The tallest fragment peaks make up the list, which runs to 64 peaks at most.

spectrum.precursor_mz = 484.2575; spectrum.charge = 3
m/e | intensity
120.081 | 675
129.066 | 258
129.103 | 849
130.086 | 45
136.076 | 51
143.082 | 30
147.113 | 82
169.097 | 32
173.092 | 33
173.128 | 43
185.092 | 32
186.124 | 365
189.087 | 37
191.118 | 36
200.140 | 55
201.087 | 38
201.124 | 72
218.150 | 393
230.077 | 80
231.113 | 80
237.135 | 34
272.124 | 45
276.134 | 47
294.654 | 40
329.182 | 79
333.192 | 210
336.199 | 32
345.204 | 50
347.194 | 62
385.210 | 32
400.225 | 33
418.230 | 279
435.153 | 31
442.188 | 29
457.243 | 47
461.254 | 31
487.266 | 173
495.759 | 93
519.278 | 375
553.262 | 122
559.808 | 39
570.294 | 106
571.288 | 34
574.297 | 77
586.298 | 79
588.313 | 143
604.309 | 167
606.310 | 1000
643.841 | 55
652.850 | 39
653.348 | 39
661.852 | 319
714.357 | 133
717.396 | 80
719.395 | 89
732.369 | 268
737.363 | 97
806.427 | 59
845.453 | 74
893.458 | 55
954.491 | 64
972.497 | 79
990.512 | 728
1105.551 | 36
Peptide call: GAFGKPSSLSTAEAK
Confidence: 0.99
Alternatives: nothing close
Modifications: none
Theoretical neutral mass: 1449.7464 Da
Mass error: +3.0 ppm
Explained intensity: 81%
Cleavages seen: 13 of 14
From protein: Mitotic interactor and substrate of PLK1 (MISP, Q8IVT2)
Taxon: Homo sapiens
Stretches of unproven order: G1-A2
Peak identities:
y1	147.113
y2	218.150
y3	347.194
y4	418.230
y5	519.278
y6	606.310
y7	719.395
y8	806.427
y9	893.458
y10	990.512
y10^2	495.759
y11^2	559.808
y12^2	588.313
y13^2	661.852
b2	129.066
b3	276.134
b5	461.254
b8	732.369
b9	845.453
y1-H2O	129.103
y1-NH3	130.086
y2-H2O	200.140
y2-NH3	201.124
y3-H2O	329.182
y6-H2O^2	294.654
y10-H2O	972.497
y13-H2O^2	652.850
b8-H2O	714.357
internal TA	173.092
internal PS	185.092
internal GK	186.124
internal ST	189.087
internal AE	201.087
internal PSS	272.124
internal FGK	333.192
internal PSSL	385.210
imm(F)	120.081
y13-H2O^2 M+1	653.348

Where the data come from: In terms of species, the sample is from Homo sapiens. Method used for fragmentation: HCD.